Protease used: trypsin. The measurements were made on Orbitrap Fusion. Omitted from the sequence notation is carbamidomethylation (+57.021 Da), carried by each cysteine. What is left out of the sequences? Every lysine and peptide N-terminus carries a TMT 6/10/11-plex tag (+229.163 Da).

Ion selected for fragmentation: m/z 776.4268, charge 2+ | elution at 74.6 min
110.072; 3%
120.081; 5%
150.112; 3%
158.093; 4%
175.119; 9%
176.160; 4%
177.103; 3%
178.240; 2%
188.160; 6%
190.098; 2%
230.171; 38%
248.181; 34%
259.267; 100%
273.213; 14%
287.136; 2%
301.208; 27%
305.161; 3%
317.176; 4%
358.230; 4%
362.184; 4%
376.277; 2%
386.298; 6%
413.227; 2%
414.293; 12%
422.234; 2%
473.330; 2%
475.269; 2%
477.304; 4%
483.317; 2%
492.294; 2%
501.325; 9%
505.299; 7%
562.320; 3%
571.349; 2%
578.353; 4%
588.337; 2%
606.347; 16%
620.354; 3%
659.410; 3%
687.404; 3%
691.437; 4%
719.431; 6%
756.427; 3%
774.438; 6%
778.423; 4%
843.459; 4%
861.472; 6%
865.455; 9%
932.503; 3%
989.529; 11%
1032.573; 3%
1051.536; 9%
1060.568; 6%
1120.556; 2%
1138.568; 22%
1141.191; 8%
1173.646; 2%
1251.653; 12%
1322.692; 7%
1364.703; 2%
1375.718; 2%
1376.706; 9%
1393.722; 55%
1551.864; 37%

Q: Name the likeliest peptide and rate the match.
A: AISWSSAGALGFR, secure, 99%

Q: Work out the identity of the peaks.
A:
175.119 → y_1
492.294 → y_4
620.354 → y_6
778.423 → y_8
865.455 → y_9
1051.536 → y_10
1138.568 → y_11
1251.653 → y_12
301.208 → b_1
414.293 → b_2
501.325 → b_3
687.404 → b_4
774.438 → b_5
861.472 → b_6
932.503 → b_7
989.529 → b_8
1060.568 → b_9
1173.646 → b_10
158.093 → y_1-NH3
305.161 → y_2-NH3
362.184 → y_3-NH3
475.269 → y_4-NH3
1120.556 → y_11-H2O
483.317 → b_3-H2O
756.427 → b_5-H2O
843.459 → b_6-H2O
273.213 → a_1
386.298 → a_2
473.330 → a_3
659.410 → a_4
1032.573 → a_9
287.136 → internal SAGA
120.081 → imm. F
230.171 → cleaved tag

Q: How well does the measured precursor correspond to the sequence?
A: The theoretical m/z is 776.4277, which gives an error of -1.1 ppm.

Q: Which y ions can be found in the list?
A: y1, y4, y6, y8, y9, y10, y11 and y12.

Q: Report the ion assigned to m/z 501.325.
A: The peak at m/z 501.325 is assigned to b_3, which represents the first 3 residues (AIS), charge 1+.

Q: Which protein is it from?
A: Small ribosomal subunit protein uS11 (rpsK, P04969), residues 43 to 55.